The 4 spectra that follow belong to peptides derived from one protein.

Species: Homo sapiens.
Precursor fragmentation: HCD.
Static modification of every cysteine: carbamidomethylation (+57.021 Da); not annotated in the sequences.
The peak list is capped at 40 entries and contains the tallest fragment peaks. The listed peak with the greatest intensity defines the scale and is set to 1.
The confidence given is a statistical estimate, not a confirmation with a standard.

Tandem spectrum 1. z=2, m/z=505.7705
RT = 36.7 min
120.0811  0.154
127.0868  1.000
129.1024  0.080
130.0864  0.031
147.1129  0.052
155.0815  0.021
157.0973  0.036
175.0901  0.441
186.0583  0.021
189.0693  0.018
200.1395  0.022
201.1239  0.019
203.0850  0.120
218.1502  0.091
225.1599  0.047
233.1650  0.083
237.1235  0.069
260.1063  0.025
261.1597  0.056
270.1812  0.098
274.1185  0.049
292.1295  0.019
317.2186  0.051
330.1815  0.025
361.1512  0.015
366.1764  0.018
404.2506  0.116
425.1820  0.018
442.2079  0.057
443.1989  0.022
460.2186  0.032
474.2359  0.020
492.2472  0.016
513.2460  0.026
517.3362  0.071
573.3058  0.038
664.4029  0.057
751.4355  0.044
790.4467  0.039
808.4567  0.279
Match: AMGSFLSVAK
Match probability: 99%
Interpreted peaks: y1 147.1129 | y2 218.1502 | y3 317.2186 | y4 404.2506 | y5 517.3362 | y6 664.4029 | y7 751.4355 | y8 808.4567 | b2 203.0850 | b3 260.1063 | y1-H2O 129.1024 | y1-NH3 130.0864 | y2-H2O 200.1395 | y2-NH3 201.1239 | y8-H2O 790.4467 | a2 175.0901 | internal-MG 189.0693 | internal-FL-CO 233.1650 | internal-FL 261.1597 | internal-GSF-H2O 274.1185 | internal-GSF 292.1295 | Imm-F 120.0811

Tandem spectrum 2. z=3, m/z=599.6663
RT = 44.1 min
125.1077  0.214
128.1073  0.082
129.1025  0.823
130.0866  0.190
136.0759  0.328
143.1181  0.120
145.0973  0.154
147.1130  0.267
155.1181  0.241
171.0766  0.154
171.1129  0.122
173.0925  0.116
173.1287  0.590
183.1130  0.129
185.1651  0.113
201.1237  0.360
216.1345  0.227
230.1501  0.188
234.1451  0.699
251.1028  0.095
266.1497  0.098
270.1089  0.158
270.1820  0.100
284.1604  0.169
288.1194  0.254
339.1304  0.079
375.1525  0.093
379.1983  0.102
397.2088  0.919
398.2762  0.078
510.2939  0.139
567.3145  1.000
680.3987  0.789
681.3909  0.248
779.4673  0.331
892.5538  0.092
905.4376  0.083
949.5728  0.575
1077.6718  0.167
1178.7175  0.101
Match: LSTADMTKGLVLGIYSK
Match probability: 99%
Interpreted peaks: y1 147.1130 | y2 234.1451 | y3 397.2088 | y4 510.2939 | y5 567.3145 | y5²⁺ 284.1604 | y6 680.3987 | y7 779.4673 | y8 892.5538 | y9 949.5728 | y10 1077.6718 | y11 1178.7175 | b2 201.1237 | b9 905.4376 | y1-H2O 129.1025 | y1-NH3 130.0866 | y2-H2O 216.1345 | y3-H2O 379.1983 | b2-H2O 183.1130 | a2 173.1287 | internal-GL-CO 143.1181 | internal-TA-CO 145.0973 | internal-GL 171.1129 | internal-TA 173.0925 | internal-TK 230.1501 | internal-YS 251.1028 | internal-TAD-H2O 270.1089 | internal-GLV 270.1820 | internal-TAD 288.1194 | internal-STAD 375.1525 | internal-KGLV 398.2762 | Imm-Y 136.0759

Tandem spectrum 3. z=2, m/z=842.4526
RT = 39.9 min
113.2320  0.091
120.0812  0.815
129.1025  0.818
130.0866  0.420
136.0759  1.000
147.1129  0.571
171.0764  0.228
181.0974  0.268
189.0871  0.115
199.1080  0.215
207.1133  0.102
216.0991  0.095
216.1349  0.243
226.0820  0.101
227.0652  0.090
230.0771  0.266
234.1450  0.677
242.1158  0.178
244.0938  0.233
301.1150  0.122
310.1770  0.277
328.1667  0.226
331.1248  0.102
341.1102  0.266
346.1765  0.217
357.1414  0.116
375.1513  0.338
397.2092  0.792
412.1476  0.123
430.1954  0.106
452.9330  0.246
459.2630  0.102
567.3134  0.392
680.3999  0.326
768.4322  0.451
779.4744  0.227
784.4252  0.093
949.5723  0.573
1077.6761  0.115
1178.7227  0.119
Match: STADMTKGLVLGIYSK
Match probability: 99%
Interpreted peaks: y1 147.1129 | y2 234.1450 | y3 397.2092 | y5 567.3134 | y6 680.3999 | y7 779.4744 | y9 949.5723 | y10 1077.6761 | y11 1178.7227 | b2 189.0871 | b4 375.1513 | y1-H2O 129.1025 | y1-NH3 130.0866 | y2-H2O 216.1349 | b2-H2O 171.0764 | b3-H2O 242.1158 | b4-H2O 357.1414 | Imm-Y 136.0759

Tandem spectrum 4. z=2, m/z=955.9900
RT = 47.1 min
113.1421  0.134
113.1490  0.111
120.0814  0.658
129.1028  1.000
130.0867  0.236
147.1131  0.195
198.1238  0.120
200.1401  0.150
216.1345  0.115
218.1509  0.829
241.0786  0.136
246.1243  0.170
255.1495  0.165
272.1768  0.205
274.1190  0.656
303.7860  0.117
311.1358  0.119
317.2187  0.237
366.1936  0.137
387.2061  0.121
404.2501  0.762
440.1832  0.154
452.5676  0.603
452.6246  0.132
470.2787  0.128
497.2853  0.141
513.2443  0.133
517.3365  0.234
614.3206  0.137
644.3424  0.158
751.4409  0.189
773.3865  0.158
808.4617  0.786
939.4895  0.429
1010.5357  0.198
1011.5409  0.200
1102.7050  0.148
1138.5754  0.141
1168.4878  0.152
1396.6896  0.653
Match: KSWIEEQAMGSFLSVAK
Match probability: 99%
Interpreted peaks: y1 147.1131 | y2 218.1509 | y3 317.2187 | y4 404.2501 | y5 517.3365 | y7 751.4409 | y8 808.4617 | y9 939.4895 | y10 1010.5357 | y13 1396.6896 | b2 216.1345 | b5 644.3424 | b6 773.3865 | y1-H2O 129.1028 | y1-NH3 130.0867 | y2-H2O 200.1401 | b2-H2O 198.1238 | b4-H2O 497.2853 | internal-SW-CO 246.1243 | internal-SW 274.1190 | internal-SWI 387.2061 | Imm-F 120.0814 | y10+i 1011.5409

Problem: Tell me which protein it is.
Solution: Cytosol aminopeptidase (LAP3, P28838).

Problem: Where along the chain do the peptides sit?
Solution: LSTADMTKGLVLGIYSK (27-43), STADMTKGLVLGIYSK (28-43), KSWIEEQAMGSFLSVAK (237-253), AMGSFLSVAK (244-253).

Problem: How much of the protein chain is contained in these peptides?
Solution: 34 of 519 residues covered (7%).